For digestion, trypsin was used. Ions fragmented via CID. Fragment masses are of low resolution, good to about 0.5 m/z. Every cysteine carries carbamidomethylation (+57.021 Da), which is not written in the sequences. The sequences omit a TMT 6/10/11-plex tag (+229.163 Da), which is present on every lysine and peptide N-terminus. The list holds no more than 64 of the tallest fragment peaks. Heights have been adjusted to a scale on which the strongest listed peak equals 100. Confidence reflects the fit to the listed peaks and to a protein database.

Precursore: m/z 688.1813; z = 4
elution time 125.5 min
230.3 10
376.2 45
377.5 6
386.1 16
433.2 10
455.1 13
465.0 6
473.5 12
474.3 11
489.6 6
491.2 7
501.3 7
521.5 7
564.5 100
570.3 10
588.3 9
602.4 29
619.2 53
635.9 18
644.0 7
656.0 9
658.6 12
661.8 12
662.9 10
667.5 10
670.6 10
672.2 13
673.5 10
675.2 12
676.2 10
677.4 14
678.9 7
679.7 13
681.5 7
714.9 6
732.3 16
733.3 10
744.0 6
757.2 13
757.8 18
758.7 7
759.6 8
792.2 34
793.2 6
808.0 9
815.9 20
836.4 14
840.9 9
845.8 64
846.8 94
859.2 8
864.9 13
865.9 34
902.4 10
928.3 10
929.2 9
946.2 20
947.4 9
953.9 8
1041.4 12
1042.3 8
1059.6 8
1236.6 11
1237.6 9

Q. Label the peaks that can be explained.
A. y1 = 376.2, y2 = 491.2, b3 = 501.3, y9^3+ = 564.5, y3 or b4 = 588.3, y7^2+ = 619.2, y11^3+ = 635.9, y12^3+ = 673.5, b5 = 675.2, b6 = 732.3, b11^2+ = 757.8, b17^3+ = 792.2, y17^3+ = 808.0, y9^2+ or b13-18^2+ = 845.8, y10^2+ = 902.4, b9 = 1059.6, y7 = 1236.6, y7 iso1 = 1237.6

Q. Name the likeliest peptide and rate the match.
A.
* VTASSGITIPKPPKPPDK	almost certain, 99%

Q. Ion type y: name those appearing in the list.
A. y1, y2, y7, y9, y10, y11, y12 and y17.